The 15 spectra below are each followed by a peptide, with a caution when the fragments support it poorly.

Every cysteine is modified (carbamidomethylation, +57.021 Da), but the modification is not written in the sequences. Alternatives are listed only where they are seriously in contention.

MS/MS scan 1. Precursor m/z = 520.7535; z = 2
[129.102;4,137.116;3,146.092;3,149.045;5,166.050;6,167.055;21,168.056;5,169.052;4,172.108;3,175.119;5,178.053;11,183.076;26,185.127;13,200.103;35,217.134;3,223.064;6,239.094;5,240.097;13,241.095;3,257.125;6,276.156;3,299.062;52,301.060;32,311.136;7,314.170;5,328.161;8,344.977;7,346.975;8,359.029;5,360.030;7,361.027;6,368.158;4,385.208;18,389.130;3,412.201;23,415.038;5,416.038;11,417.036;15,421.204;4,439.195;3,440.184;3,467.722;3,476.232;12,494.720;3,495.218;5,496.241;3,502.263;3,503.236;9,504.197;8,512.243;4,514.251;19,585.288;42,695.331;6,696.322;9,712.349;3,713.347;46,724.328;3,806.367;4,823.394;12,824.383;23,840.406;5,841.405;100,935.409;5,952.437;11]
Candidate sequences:
- AQQQAEAER(+10.01) | very high, 99%
Protein: Plectin (PLEC, Q15149) | Order not fixed by the main ion series: A1-Q2
Matched peaks: a2 = 172.108, b2-NH3 = 183.076, y1 = 185.127, b2 = 200.103, int QQ = 257.125, b3-NH3 = 311.136, y2 = 314.170, b3 = 328.161, y3 = 385.208, y7-H2O++ = 412.201, y7++ = 421.204, b4-NH3 = 439.195, y8-H2O++ = 476.232, y4-H2O = 496.241, prec-NH3++ = 512.243, y4 = 514.251, y5 = 585.288, y6-H2O = 695.331, y6-NH3 = 696.322, y6 = 713.347, y7-H2O = 823.394, y7-NH3 = 824.383, y7 = 841.405, y8-NH3 = 952.437

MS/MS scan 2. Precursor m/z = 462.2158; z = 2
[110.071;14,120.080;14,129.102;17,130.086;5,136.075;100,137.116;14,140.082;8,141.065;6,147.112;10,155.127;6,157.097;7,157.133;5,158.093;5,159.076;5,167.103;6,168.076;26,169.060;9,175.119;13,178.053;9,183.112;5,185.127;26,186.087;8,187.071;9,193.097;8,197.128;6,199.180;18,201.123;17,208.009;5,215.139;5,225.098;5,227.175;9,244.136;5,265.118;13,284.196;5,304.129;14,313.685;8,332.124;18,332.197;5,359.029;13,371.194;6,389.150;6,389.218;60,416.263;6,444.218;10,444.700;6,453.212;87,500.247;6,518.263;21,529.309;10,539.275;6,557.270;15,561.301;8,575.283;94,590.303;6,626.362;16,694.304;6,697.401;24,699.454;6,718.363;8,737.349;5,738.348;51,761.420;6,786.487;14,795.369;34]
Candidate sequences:
- QGYGEGFR(+10.01) | very high, 99%
Order not fixed by the main ion series: none
Matched peaks: F immonium = 120.080, Y immonium = 136.075, a2 = 158.093, int GE-CO = 159.076, b2-H2O = 168.076, b2-NH3 = 169.060, y1 = 185.127, b2 = 186.087, int GE = 187.071, b3-NH3 = 332.124, y2 = 332.197, b4-NH3 = 389.150, y3 = 389.218, prec-H2O++ = 453.212, y4-H2O = 500.247, y4 = 518.263, y5-H2O = 557.270, y5 = 575.283, y6 = 738.348, y7 = 795.369

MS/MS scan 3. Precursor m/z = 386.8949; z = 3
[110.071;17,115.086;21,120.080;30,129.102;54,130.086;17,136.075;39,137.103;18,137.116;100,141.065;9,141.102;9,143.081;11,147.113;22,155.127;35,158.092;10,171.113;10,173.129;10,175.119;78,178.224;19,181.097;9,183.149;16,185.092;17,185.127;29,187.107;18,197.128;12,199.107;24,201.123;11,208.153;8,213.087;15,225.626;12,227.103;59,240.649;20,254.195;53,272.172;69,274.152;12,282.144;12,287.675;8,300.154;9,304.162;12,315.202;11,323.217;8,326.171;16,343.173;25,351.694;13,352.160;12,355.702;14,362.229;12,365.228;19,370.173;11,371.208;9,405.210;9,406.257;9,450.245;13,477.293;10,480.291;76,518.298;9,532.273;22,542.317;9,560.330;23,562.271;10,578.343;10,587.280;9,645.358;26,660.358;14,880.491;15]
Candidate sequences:
- AAK(+8.01)PTTTPEVK(+8.01) | very high, 99%
Protein: Microtubule-associated protein 1B (MAP1B, P46821) | Order not fixed by the main ion series: P4-T5, P8-E9
Matched peaks: a2 = 115.086, y1-H2O = 137.116, b2 = 143.081, y1 = 155.127, y4++ = 240.649, y2 = 254.195, int PTT-H2O = 282.144, int PTT = 300.154, int PEV = 326.171, y3-H2O = 365.228, int AK(+8.01)PT = 406.257, b5 = 477.293, y4 = 480.291, b6-H2O = 560.330, b6 = 578.343, y8 = 880.491

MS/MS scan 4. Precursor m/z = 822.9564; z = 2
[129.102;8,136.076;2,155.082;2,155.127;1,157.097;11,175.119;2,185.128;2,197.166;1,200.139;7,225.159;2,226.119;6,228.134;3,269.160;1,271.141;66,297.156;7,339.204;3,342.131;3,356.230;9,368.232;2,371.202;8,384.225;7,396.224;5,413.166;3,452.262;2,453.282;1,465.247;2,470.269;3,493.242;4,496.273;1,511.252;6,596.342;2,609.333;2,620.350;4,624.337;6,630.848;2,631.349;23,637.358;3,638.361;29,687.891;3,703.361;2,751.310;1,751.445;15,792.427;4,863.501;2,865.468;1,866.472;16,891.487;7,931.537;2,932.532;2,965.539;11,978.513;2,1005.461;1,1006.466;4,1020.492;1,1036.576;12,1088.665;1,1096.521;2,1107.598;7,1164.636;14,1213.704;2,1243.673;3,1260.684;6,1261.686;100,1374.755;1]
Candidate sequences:
- GVNLPGAAVDLPAVSEK(+8.01) | very high, 99%
Protein: Pyruvate kinase PKM (PKM, P14618) | Order not fixed by the main ion series: G1-V2, G6-A7, P12-A13, S15-E16
Matched peaks: a2 = 129.102, int PG = 155.082, y1 = 155.127, b2 = 157.097, int NL-CO = 200.139, int PGA = 226.119, int NL = 228.134, b3 = 271.141, int PGAA = 297.156, int LPGA = 339.204, a4 = 356.230, y3 = 371.202, b4 = 384.225, int PGAAV = 396.224, y4-H2O = 452.262, y4 = 470.269, int PGAAVD = 511.252, b7 = 609.333, y6-H2O = 620.350, y13++ = 631.349, y6 = 638.361, y14++ = 687.891, y7 = 751.445, y8 = 866.472, y9 = 965.539, y10 = 1036.576, y12 = 1164.636, y13-H2O = 1243.673, y13 = 1261.686

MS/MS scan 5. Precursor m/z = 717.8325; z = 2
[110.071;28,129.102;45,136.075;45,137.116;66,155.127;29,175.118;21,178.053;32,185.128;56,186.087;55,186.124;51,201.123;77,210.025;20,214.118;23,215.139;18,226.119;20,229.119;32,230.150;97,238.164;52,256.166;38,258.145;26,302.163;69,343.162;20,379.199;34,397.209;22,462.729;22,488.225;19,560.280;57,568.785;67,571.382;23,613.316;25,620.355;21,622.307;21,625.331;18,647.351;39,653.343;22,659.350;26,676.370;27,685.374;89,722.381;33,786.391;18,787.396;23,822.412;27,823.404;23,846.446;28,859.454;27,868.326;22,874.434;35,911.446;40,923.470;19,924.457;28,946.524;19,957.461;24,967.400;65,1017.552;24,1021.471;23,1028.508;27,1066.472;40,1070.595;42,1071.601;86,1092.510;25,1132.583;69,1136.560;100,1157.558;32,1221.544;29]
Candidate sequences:
- NVEAM(+15.99)NFADIER(+10.01) | moderate, 80%
Matched peaks: y1 = 185.128, a2 = 186.124, b2 = 214.118, b3 = 343.162, y5 = 613.316, y7 = 874.434, y8 = 1021.471, y9-CH4SO = 1028.508, y9 = 1092.510, y10 = 1221.544

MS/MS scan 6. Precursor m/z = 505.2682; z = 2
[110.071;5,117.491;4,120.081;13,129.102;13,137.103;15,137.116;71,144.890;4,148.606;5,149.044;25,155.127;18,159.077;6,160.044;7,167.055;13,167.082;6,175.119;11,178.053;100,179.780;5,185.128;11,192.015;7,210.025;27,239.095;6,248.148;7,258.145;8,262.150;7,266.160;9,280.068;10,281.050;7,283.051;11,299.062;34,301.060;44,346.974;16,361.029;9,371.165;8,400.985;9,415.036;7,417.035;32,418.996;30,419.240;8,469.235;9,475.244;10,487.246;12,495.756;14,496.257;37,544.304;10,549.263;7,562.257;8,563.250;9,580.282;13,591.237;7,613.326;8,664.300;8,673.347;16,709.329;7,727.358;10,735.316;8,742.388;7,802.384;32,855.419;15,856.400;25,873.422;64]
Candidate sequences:
- K(+8.01)AEENFQK(+8.01) | very high, 99%
Protein: Antiviral innate immune response effector IFIT1 (IFIT1, P09914) | Order not fixed by the main ion series: none
Matched peaks: F immonium = 120.081, y1-H2O = 137.116, y1 = 155.127, y2-NH3 = 266.160, prec-H2O++ = 496.257, y4 = 544.304, b5-NH3 = 563.250, b5 = 580.282, y5 = 673.347, b6-H2O = 709.329, b6 = 727.358, y6 = 802.384, b7 = 855.419, y7-NH3 = 856.400, y7 = 873.422

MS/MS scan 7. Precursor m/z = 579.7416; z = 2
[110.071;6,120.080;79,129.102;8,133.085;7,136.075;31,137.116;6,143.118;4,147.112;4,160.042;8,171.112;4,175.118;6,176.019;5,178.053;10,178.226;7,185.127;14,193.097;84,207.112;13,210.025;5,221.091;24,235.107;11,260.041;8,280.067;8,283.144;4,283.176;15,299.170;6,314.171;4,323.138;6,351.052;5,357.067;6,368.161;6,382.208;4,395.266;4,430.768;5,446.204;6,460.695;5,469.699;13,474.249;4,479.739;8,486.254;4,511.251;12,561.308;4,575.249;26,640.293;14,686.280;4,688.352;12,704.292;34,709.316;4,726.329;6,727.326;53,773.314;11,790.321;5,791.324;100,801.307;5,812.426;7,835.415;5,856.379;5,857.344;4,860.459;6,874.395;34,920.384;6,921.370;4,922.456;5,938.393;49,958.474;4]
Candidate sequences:
- GYFSEEM(+15.99)NR(+10.01) | very high, 99%
Protein: Plectin (PLEC, Q15149) | Order not fixed by the main ion series: G1-Y2
Matched peaks: F immonium = 120.080, Y immonium = 136.075, y1 = 185.127, a2 = 193.097, int FS-CO = 207.112, b2 = 221.091, int FS = 235.107, y2 = 299.170, b3 = 368.161, y3-CH4SO = 382.208, y3 = 446.204, y7-H2O++ = 460.695, y7++ = 469.699, y4-CH4SO = 511.251, y4 = 575.249, y5-CH4SO = 640.293, y5-H2O = 686.280, y5 = 704.292, y6-CH4SO = 727.326, y6-H2O = 773.314, y6 = 791.324, y7-CH4SO = 874.395, y7-H2O = 920.384, y7-NH3 = 921.370, y7 = 938.393

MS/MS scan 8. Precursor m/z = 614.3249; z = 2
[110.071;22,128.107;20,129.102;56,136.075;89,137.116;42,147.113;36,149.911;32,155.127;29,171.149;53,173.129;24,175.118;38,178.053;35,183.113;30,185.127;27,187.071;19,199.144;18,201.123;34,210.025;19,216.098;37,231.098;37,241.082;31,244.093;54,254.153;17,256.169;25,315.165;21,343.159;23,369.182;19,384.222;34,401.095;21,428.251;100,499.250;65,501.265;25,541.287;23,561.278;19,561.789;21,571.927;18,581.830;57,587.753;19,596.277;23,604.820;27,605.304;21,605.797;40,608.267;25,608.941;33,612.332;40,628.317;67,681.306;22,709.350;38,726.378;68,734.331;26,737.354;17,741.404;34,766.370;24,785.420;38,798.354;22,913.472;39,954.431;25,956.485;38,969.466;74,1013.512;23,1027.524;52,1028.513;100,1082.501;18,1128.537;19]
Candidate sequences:
- VTASQLSASNNK(+8.01) | very high, 99%
Protein: Serine/threonine-protein kinase MRCK alpha (CDC42BPA, Q5VT25) | Order not fixed by the main ion series: V1-T2, S4-Q5, A8-N11
Matched peaks: y1-H2O = 137.116, y1 = 155.127, a2 = 173.129, b2-H2O = 183.113, b2 = 201.123, b3-H2O = 254.153, y5 = 541.287, y6 = 628.317, y7 = 741.404, y9 = 956.485, y10 = 1027.524

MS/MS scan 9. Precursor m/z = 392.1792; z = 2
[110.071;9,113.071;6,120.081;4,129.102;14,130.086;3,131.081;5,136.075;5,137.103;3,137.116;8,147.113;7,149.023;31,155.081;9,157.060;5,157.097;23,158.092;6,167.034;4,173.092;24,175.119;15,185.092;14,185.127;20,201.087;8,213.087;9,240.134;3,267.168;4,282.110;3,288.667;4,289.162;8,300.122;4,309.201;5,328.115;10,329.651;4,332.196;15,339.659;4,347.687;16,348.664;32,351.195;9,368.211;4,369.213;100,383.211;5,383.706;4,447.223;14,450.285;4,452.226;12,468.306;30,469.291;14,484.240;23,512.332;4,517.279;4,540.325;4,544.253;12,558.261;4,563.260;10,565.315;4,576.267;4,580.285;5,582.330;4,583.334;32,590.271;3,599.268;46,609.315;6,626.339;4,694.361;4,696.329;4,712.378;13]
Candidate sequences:
- SPDDPSR(+10.01) | very high, 98%
Protein: Alpha-enolase (ENO1, P06733) | Order not fixed by the main ion series: P5-S6
Matched peaks: a2 = 157.097, b2 = 185.092, y1 = 185.127, b3-H2O = 282.110, b3 = 300.122, int PDD = 328.115, y6-H2O++ = 339.659, y6++ = 348.664, y3 = 369.213, y4 = 484.240, y5 = 599.268, y6 = 696.329

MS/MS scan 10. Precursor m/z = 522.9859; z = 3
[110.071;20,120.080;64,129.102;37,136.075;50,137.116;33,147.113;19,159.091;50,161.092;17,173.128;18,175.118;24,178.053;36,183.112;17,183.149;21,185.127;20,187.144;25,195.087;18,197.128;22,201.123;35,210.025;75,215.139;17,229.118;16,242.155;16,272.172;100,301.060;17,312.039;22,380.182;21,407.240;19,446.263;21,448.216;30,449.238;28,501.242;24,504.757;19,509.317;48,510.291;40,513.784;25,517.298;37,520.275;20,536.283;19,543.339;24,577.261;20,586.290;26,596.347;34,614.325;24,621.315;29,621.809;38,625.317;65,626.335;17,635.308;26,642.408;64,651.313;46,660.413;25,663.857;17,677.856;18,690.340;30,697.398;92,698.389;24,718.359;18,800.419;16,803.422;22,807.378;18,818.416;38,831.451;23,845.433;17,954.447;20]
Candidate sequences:
- EVVK(+8.01)PVPITSPAVSK(+8.01) | high, 85%
Protein: PDZ and LIM domain protein 5 (PDLIM5, Q96HC4) | Order not fixed by the main ion series: E1-V2, V3-V6, P7-I8, P11-V13, S14-K15
Matched peaks: y1-H2O = 137.116, a2 = 201.123, b2 = 229.118, y2 = 242.155, b5-H2O++ = 272.172, y5 = 509.317, b5-H2O = 543.339, y6 = 596.347, b6-H2O = 642.408, b6 = 660.413, y7 = 697.398

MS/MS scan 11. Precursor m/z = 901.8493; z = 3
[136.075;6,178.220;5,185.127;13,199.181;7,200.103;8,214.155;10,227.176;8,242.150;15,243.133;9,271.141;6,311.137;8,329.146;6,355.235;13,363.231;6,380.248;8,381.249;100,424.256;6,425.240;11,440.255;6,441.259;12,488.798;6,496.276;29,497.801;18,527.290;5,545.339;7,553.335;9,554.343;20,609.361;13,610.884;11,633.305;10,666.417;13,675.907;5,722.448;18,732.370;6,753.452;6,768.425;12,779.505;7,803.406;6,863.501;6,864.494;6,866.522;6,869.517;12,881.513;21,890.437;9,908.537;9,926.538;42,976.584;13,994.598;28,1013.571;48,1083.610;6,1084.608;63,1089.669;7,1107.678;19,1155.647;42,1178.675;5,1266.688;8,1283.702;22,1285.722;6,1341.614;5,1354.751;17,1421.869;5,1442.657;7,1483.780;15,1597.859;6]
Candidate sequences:
- QLLSPGTALILLEAQAASGFLLDPVR(+10.01) | very high, 99%
Protein: Plectin (PLEC, Q15149) | Order not fixed by the main ion series: Q1-L2, S4-A8, P24-V25
Matched peaks: y1 = 185.127, int LL-CO = 199.181, int AQ = 200.103, a2 = 214.155, int LL = 227.176, b2 = 242.150, int LE = 243.133, int AQA = 271.141, int EAQ-H2O = 311.137, int EAQ = 329.146, b3 = 355.235, y3 = 381.249, b4-H2O = 424.256, b4-NH3 = 425.240, int PGTAL = 440.255, y4 = 496.276, int PGTALI = 553.335, y5 = 609.361, y6 = 722.448, b8 = 768.425, b9-H2O = 863.501, b9-NH3 = 864.494, y7 = 869.517, b9 = 881.513, y8-H2O = 908.537, y8 = 926.538, b10-H2O = 976.584, b10 = 994.598, y9 = 1013.571, y10 = 1084.608, b11-H2O = 1089.669, b11 = 1107.678, y11 = 1155.647, y12-NH3 = 1266.688, y12 = 1283.702, y13 = 1354.751, y14 = 1483.780

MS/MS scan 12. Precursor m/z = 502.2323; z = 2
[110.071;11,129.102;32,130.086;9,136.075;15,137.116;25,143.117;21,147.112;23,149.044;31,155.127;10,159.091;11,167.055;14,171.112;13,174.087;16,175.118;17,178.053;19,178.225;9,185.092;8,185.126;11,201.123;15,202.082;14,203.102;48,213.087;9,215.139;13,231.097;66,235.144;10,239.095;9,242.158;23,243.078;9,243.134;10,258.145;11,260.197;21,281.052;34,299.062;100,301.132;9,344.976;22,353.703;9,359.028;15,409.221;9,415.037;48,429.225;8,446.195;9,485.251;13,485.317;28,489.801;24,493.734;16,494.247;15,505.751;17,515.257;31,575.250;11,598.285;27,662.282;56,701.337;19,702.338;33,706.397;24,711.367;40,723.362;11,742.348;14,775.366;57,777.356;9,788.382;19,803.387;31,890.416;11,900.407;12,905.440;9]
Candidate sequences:
- NSTWSGESK(+8.01) | moderate, 75%
Matched peaks: y1-H2O = 137.116, y1 = 155.127, W immonium = 159.091, a2 = 174.087, b2 = 202.082, y2 = 242.158, y5 = 515.257, y6 = 701.337

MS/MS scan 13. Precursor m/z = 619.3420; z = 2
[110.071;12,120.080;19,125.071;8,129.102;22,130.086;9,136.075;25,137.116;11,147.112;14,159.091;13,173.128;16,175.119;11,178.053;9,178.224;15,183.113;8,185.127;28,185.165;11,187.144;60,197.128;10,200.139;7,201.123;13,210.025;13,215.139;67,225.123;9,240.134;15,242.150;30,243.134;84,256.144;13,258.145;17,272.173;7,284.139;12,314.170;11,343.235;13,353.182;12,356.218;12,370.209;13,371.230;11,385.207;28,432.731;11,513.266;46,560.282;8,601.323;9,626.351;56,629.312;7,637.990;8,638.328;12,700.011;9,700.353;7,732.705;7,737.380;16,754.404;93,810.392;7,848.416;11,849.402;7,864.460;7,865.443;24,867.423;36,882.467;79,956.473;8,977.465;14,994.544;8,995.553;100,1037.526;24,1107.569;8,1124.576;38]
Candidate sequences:
- LELQQLQAER(+10.01) | very high, 99%
Protein: Nestin (NES, P48681) | Order not fixed by the main ion series: L1-E2
Matched peaks: y1 = 185.127, a2 = 215.139, b2-H2O = 225.123, int LQ = 242.150, b2 = 243.134, y2 = 314.170, b3 = 356.218, int LQQ = 370.209, y3 = 385.207, y7-H2O++ = 432.731, y4 = 513.266, y5 = 626.351, y6-NH3 = 737.380, y6 = 754.404, y7-H2O = 864.460, y7-NH3 = 865.443, y7 = 882.467, y8 = 995.553, y9-NH3 = 1107.569

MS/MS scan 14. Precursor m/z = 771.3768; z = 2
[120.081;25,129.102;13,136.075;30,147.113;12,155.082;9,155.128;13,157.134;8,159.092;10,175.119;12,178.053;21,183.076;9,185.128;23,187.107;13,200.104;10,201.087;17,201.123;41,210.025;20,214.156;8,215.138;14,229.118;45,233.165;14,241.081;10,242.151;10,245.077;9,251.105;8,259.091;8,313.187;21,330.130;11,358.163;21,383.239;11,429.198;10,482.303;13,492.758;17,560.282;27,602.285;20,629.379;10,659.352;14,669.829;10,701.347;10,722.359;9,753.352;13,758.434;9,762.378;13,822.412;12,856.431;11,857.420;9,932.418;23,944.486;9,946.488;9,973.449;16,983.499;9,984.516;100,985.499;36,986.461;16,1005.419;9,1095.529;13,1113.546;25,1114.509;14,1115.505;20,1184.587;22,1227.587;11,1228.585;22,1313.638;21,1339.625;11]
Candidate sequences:
- VEEAEPEEFVVEK(+8.01) | very high, 99%
Protein: Chromobox protein homolog 3 (CBX3, Q13185) | Order not fixed by the main ion series: V1-E2, P6-E8, V11-E12
Matched peaks: F immonium = 120.081, y1 = 155.128, a2 = 201.123, b2 = 229.118, int EEA = 330.130, b3 = 358.163, y3 = 383.239, b4 = 429.198, y4 = 482.303, y8++ = 492.758, int PEEFV = 602.285, y5 = 629.379, int PEEFVV = 701.347, prec-H2O++ = 762.378, y8 = 984.516, y9-H2O = 1095.529, y9 = 1113.546, y10 = 1184.587, y11 = 1313.638

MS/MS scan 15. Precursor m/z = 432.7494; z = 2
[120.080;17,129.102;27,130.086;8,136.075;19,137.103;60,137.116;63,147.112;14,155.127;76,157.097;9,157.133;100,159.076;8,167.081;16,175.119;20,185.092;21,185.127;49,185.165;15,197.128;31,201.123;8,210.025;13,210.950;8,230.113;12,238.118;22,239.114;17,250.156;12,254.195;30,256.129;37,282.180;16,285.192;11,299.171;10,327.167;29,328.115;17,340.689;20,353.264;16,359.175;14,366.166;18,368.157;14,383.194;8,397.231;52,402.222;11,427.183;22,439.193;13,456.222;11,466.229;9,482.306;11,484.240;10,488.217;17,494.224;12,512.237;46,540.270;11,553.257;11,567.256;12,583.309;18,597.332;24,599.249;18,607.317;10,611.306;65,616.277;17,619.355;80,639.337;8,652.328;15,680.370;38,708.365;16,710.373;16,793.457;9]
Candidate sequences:
- DIGPEVVK(+8.01) | high, 95%
Protein: Peroxisomal multifunctional enzyme type 2 (HSD17B4, P51659) | Order not fixed by the main ion series: D1-P4
Matched peaks: y1-H2O = 137.116, y1 = 155.127, a2 = 201.123, y2 = 254.195, y3 = 353.264, b4 = 383.194, y4 = 482.306, a5 = 484.240, b5-H2O = 494.224, b5 = 512.237, a6 = 583.309, b6 = 611.306, y6-NH3 = 619.355, b7 = 710.373

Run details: Species: Homo sapiens. The sample: strain: PC-3; material: cells; extract: streptavidin pull-down of APEX-biotinylated proteins; silac mix: light empty-vector APEX control and heavy APEX-G3BP1. Digestion: trypsin. MS2 spectra: HCD, acquired on Orbitrap Fusion Lumos.